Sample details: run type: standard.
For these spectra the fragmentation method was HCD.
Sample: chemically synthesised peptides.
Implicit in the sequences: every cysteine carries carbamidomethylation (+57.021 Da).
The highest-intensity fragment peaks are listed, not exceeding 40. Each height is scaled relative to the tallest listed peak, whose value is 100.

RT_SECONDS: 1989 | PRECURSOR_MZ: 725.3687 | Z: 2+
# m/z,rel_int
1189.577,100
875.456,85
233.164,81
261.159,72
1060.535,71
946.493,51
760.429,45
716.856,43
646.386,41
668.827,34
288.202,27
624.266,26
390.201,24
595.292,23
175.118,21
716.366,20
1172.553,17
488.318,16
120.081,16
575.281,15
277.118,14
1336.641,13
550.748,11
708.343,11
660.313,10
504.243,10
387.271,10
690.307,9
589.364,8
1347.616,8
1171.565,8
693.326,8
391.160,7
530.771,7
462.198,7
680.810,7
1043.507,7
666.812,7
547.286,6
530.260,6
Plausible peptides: {"IFENADNGTTVIR": "99%"}
Monoisotopic mass: 1448.7260 Da
Backbone bonds with an ion: 12 of 12
Measured neutral mass: 1448.723 Da
Assigned peaks: 120.081 (immonium F), 175.118 (y1), 233.164 (a2), 261.159 (b2), 277.118 (int(FE)), 288.202 (y2), 387.271 (y3), 390.201 (b3), 391.160 (int(FEN)), 462.198 (int(FENA)), 488.318 (y4), 504.243 (b4), 530.771 (y10++), 547.286 (a5), 575.281 (b5), 589.364 (y5), 595.292 (y11++), 646.386 (y6), 660.313 (y12-NH3++), 668.827 (y12++), 690.307 (b6), 716.366 (prec-H2O++), 716.856 (prec-NH3++), 760.429 (y7), 875.456 (y8), 946.493 (y9), 1043.507 (y10-NH3), 1060.535 (y10), 1171.565 (y11-H2O), 1172.553 (y11-NH3), 1189.577 (y11), 1336.641 (y12)